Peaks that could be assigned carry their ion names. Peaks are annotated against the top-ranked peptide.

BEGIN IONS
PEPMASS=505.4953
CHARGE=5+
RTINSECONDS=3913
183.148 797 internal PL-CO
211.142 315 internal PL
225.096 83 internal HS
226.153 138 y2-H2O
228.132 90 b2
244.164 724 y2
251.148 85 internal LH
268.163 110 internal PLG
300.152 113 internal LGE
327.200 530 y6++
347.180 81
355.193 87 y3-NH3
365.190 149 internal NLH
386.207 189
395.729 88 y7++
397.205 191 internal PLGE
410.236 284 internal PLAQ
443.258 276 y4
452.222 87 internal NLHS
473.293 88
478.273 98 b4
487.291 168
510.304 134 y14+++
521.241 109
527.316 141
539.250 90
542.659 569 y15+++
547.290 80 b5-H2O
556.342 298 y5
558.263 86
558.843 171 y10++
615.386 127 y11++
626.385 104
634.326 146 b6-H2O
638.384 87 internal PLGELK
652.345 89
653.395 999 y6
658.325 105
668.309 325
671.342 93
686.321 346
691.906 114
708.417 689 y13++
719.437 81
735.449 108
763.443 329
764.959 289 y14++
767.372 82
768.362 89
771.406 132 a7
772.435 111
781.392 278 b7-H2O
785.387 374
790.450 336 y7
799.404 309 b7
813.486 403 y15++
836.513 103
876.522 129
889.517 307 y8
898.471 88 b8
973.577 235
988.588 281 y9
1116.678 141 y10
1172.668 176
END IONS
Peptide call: INLHSSFVPLGELKVVHPLAQPK
ID confidence: 0.98
Not ruled out: nothing close
Monoisotopic mass: 2522.4373 Da
Precursor error: +1.1 ppm
Matched intensity: 72%
Cleavages seen: 15 of 22
Source protein: Pro-epidermal growth factor (EGF, P01133)
Precursor neutral mass: 2522.440 Da

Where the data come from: Sample species: Homo sapiens. Digest: trypsin. The spectra were recorded with HCD fragmentation.